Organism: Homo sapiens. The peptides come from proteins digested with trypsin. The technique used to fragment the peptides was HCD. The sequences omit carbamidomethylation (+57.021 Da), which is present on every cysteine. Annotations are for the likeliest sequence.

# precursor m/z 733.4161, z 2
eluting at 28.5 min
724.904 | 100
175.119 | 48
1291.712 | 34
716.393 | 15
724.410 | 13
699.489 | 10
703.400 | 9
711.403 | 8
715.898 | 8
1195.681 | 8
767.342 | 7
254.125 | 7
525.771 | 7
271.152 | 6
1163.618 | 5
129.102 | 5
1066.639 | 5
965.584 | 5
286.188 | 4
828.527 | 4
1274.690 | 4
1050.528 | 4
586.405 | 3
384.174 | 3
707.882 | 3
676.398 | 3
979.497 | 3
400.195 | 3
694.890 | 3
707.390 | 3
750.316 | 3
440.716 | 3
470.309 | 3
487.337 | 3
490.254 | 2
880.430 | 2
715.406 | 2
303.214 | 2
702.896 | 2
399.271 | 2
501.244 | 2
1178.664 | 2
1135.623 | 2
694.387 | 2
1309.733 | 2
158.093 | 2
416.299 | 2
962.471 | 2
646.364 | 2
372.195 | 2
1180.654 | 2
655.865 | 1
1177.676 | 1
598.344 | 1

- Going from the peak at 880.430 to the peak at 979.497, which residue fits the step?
  The separation is 99.067, consistent with valine (V) at residue mass 99.068.

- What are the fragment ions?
  m/z 175.119: y1
m/z 303.214: y2
m/z 416.299: y3
m/z 487.337: y4
m/z 586.405: y5
m/z 699.489: y6
m/z 828.527: y7
m/z 965.584: y8
m/z 1066.639: y9
m/z 1195.681: y10
m/z 598.344: y10^2+
m/z 676.398: y11^2+
m/z 271.152: b2
m/z 400.195: b3
m/z 501.244: b4
m/z 767.342: b6
m/z 384.174: b6^2+
m/z 880.430: b7
m/z 440.716: b7^2+
m/z 979.497: b8
m/z 490.254: b8^2+
m/z 1050.528: b9
m/z 525.771: b9^2+
m/z 1163.618: b10
m/z 1291.712: b11
m/z 646.364: b11^2+
m/z 158.093: y1-17
m/z 286.188: y2-17
m/z 399.271: y3-17
m/z 470.309: y4-17
m/z 1177.676: y10-18
m/z 1178.664: y10-17
m/z 254.125: b2-17
m/z 750.316: b6-17
m/z 962.471: b8-17
m/z 1274.690: b11-17
m/z 372.195: a3
m/z 1135.623: a10
m/z 724.410: parent-18^2+
m/z 724.904: parent-17^2+

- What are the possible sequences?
  NRETHEIVALKR 0.99

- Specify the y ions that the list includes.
  y1, y2, y3, y4, y5, y6, y7, y8, y9, y10 and y11.